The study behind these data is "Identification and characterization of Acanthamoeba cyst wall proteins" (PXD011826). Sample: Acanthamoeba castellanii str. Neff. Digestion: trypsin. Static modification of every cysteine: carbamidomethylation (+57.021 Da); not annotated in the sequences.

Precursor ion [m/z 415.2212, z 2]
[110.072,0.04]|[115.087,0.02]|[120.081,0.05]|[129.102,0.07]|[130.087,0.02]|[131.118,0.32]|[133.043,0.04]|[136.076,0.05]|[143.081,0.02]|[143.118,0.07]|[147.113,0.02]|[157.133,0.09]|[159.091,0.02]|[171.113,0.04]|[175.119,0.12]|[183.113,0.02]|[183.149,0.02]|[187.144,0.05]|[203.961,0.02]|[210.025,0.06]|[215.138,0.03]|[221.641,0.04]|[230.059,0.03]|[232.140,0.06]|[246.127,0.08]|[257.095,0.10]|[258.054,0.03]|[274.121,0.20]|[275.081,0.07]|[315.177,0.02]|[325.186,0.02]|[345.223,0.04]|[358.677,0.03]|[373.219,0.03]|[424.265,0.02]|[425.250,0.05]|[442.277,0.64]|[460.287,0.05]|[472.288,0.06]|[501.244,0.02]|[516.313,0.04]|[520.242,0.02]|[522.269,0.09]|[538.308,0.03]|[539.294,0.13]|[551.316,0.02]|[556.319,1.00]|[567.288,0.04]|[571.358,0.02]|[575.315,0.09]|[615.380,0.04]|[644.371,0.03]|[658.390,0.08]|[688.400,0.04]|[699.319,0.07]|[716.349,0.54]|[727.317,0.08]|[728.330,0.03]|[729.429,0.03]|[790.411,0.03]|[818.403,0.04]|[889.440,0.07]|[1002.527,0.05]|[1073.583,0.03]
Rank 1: LCNPLGR (prob. 99%)
Modified residues: only the fixed ones
Molecular formula: C34H60N12O10S
Monoisotopic mass: 828.4276 Da
Intensity explained: 60%
Bonds covered: 6 of 6
Peaks accounted for:
imm C(cam) 133.043
int(LG-CO) 143.118
int(LG) 171.113
y1 175.119
y4^2 221.641
y2 232.140
a2 246.127
b2 274.121
int(CN) 275.081
int(NPL) 325.186
y3 345.223
y6^2 358.677
y4-H2O 424.265
y4-NH3 425.250
y4 442.277
y5-NH3 539.294
y5 556.319
y6-NH3 699.319
y6 716.349